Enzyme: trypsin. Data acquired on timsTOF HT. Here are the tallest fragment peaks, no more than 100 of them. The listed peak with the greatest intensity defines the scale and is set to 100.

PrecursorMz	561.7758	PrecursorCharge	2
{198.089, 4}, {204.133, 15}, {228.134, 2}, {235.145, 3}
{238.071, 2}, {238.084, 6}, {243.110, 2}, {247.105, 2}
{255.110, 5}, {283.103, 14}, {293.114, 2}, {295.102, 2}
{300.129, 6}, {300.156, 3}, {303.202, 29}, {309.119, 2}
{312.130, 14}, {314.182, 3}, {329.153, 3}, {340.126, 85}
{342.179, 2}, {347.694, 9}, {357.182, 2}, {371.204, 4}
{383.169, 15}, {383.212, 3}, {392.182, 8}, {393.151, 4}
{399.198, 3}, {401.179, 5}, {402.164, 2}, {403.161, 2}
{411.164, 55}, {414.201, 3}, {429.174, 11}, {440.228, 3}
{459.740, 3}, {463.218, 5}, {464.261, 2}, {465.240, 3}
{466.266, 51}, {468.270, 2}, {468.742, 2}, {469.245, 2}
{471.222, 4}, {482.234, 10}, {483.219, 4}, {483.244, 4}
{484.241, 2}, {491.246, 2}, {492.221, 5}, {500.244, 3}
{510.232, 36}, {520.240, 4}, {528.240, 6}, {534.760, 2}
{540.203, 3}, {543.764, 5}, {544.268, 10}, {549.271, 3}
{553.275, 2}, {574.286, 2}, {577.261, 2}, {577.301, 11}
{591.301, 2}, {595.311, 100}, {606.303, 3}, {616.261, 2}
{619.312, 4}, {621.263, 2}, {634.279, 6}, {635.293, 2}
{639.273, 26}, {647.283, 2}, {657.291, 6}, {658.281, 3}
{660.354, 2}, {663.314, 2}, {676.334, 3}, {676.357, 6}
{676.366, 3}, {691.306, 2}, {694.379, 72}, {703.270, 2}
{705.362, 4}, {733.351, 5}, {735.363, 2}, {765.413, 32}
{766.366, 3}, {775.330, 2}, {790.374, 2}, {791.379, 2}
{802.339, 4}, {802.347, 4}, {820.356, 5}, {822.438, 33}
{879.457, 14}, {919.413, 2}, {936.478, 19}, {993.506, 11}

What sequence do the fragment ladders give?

The precursor appears at m/z 561.7758 with charge 2+; its neutral mass is 1121.537 Da.

y ladder from the C-terminus, baseline water + proton = 19.018:
y2 204.133: +185.115 = a mass that would fit G + K
y3 303.202: +99.069 = V
y4 466.266: +163.064 = Y
y5 595.311: +129.045 = E
y6 694.379: +99.068 = V
y7 765.413: +71.034 = A
y8 822.438: +57.025 = G
y9 879.457: +57.019 = G
y10 936.478: +57.021 = G
y11 993.506: +57.028 = G
The whole peptide (MH+) lies 129.04 above the last y ion, matching E

Start at 1.007 (a proton) and follow the b series from the N-terminus:
b(n) 429.174: +428.167 = an unread stretch
b(n) 528.240: +99.066 = V
b(n) 657.291: +129.051 = E
b(n) 820.356: +163.065 = Y
b(n) 919.413: +99.057 = V
MH+ - H2O - last b ion: 185.12 = a mass that would fit G + K

Partial sequence: EGGGGAVEYV{185.115}.

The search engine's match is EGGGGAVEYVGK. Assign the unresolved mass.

Gap 185.115 -> GK (185.116)
The peptide's calculated mass is 1121.535 Da.

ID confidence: almost certain
Interpreted peaks: y2 204.133, internal-GAV 228.134, internal-GGGA 243.110, b4-H2O 283.103, internal-EY 293.114, internal-AVE 300.156, y3 303.202, b5-H2O 340.126, y6²⁺ 347.694, y7²⁺ 383.212, internal-VEY 392.182, a6 401.179, b6-H2O 411.164, b6 429.174, y9²⁺ 440.228, y10-H2O²⁺ 459.740, internal-AVEY 463.218, y4 466.266, y10²⁺ 468.742, a7 500.244, b7-H2O 510.232, b7 528.240, y5-H2O 577.301, y5 595.311, b8-H2O 639.273, b8 657.291, y6-H2O 676.366, y6 694.379, y7 765.413, b9-H2O 802.339, b9 820.356, y8 822.438, y9 879.457, b10 919.413, y10 936.478, y11 993.506